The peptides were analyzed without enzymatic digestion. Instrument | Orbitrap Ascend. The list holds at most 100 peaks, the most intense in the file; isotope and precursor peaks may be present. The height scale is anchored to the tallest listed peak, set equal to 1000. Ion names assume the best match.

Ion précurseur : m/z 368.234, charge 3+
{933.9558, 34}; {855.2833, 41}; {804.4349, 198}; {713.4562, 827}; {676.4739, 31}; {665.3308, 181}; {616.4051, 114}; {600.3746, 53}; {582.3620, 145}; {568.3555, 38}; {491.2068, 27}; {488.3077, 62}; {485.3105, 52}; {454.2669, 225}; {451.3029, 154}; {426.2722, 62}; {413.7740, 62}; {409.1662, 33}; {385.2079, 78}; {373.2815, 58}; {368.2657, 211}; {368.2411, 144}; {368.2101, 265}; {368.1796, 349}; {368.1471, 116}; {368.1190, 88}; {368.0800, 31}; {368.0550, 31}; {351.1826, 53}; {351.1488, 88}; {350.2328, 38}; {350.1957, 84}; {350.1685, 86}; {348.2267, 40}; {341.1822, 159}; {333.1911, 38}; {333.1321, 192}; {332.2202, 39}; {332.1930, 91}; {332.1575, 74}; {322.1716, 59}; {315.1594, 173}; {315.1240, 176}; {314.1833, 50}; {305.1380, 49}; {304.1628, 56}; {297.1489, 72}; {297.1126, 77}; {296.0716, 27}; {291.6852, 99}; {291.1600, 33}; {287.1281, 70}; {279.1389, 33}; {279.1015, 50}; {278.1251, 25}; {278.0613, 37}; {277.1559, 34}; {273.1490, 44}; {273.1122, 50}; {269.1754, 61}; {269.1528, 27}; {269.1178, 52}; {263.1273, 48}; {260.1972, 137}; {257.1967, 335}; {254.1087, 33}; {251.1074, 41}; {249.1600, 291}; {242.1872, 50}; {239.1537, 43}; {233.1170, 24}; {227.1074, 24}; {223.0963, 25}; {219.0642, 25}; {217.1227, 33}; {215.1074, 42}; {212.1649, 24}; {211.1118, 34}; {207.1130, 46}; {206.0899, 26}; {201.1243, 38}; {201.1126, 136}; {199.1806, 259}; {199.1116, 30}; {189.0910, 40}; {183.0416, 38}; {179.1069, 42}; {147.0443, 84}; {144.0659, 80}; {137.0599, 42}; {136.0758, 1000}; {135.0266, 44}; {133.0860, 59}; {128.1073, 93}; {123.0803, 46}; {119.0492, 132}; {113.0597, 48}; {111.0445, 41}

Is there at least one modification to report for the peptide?
None.

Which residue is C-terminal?
Leucine or isoleucine, L/I.

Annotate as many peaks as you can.
- 136.0758: Imm-Y
- 713.4562: y6
- 249.1600: a2
- 454.2669: internal LPKD
- 341.1822: internal PKD
- 582.3620: internal PKDIK
- 260.1972: y2
- 616.4051: y5
- 488.3077: y4
- 413.7740: y7++
- 373.2815: y3
- 485.3105: internal KDIK
- 242.1872: y2-H2O
- 348.2267: y6-H2O++
- 277.1559: b2

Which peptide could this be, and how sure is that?
YLLPKDIKL (very strong, 99%)

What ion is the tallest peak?
Ion Imm-Y is the peak at m/z 136.0758: the immonium ion of tyrosine.

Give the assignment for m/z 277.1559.
The annotation at m/z 277.1559 is b2, which stands for the first 2 residues (YL), charge 1+.